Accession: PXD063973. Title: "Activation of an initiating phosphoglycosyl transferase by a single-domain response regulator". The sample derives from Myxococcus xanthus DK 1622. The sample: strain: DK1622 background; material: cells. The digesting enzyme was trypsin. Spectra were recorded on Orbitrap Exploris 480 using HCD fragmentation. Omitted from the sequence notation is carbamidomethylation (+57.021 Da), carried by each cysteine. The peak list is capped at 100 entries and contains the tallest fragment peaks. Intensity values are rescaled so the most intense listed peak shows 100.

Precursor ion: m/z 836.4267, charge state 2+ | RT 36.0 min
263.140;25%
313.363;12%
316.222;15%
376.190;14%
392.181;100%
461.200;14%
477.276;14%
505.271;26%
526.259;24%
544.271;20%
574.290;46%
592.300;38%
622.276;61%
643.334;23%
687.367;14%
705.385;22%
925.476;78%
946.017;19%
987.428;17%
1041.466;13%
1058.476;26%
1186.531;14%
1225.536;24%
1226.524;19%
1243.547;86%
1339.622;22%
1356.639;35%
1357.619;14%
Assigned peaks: y3 at 316.22, b5 at 544.27, b6 at 643.33, b9 at 987.43, b10 at 1058.48, b11 at 1186.53, b12 at 1243.55, b13 at 1356.64, b5-H2O at 526.26, b12-H2O at 1225.54, b12-NH3 at 1226.52, b13-NH3 at 1339.62
Possible peptides:
#1 VSLDEVDDNAQGIIAL	90%
Molecular formula: C71H118N18O28
Calculated monoisotopic mass: 1670.8363 Da
Explained intensity: 39%
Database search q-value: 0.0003
Species: Myxococcus xanthus
Neutral mass: 1670.839 Da
Order not shown by the fragments: V1-E5, D7-N9, I14-L16